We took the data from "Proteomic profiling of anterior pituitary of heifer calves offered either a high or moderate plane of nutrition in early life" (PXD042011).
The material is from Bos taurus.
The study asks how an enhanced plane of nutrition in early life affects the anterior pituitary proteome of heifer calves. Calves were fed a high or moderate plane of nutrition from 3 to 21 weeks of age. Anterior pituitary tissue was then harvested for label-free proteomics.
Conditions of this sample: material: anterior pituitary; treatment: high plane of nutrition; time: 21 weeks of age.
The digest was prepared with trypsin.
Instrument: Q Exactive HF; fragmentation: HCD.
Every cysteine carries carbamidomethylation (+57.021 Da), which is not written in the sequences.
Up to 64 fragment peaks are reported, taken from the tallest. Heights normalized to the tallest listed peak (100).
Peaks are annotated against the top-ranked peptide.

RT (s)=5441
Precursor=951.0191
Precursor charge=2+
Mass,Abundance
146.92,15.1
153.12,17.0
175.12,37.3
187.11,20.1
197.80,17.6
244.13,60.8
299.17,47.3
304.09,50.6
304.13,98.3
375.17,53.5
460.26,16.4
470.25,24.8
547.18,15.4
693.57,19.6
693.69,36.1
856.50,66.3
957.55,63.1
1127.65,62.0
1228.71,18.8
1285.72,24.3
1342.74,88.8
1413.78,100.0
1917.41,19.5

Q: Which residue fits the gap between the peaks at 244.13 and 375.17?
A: The step is 131.04; methionine (M) has residue mass 131.04 and matches it.

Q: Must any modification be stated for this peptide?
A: The answer is no.

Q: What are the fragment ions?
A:
y1	175.12
y7	856.50
y8	957.55
y10	1127.65
y11	1228.71
y12	1285.72
y13	1342.74
y14	1413.78
b2	187.11
b3	244.13
b4	375.17
b5-H2O	470.25
int(IAGG)	299.17

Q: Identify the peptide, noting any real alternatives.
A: SVGMIAGGTGITPMLQVIR
Est. probability: 0.99

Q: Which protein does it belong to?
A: NADH-cytochrome b5 reductase 3 (CYB5R3, P07514), residues 174 to 192.

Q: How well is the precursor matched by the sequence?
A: Theoretical m/z 951.0210; mass error -2.0 ppm.

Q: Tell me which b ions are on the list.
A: b2, b3 and b4.

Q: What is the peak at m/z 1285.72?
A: m/z: 1285.72 | Ion: y12 | Description: the last 12 residues (GTGITPMLQVIR), charge 1+